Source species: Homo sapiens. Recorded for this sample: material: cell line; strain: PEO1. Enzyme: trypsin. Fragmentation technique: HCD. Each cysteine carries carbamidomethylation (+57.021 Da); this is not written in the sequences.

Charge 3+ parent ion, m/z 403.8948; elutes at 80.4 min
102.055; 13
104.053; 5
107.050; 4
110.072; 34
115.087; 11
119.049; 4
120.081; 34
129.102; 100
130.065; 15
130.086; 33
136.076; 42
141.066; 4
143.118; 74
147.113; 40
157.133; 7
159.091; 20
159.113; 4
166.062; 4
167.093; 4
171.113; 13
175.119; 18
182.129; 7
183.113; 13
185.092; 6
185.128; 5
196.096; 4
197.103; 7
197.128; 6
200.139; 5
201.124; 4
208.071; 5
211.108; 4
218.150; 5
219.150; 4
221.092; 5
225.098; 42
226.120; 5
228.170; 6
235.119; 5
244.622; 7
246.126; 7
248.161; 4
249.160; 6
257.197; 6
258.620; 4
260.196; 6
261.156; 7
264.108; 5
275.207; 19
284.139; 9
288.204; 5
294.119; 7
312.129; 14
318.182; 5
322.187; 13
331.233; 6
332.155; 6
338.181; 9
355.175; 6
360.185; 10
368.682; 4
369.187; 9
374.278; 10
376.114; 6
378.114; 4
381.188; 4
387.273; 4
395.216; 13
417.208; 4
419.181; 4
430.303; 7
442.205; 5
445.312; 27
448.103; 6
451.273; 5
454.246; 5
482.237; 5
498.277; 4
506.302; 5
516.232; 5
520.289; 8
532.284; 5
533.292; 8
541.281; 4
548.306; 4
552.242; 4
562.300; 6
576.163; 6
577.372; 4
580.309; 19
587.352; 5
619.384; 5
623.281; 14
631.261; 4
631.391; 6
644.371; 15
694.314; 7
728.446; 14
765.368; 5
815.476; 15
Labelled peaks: y1 (147.113), y2 (275.207), y3 (374.278), y4 (445.312), y5 (631.391), y6 (728.446), y7 (815.476), y8(3+) (318.182), y9(2+) (520.289), b2 (171.113), b5 (482.237), b7 (765.368), b10(2+) (532.284), y1-H2O (129.102), y1-NH3 (130.086), y2-H2O (257.197), a2 (143.118), int(SHS-H2O) (294.119), int(SHS) (312.129), int(LSH) (338.181), int(PWA) (355.175), int(SPWA) (442.205), int(PWAV) (454.246), immonium H (110.072), immonium W (159.091)
Top candidate: GLSHSPWAVKK (secure)
Modified residues: none
Precursor mass error: -3.3 ppm
Backbone bonds with an ion: 9 of 10
Protein: Lymphokine-activated killer T-cell-originated protein kinase (PBK, Q96KB5)
Residues: 55-65
Taxon: Homo sapiens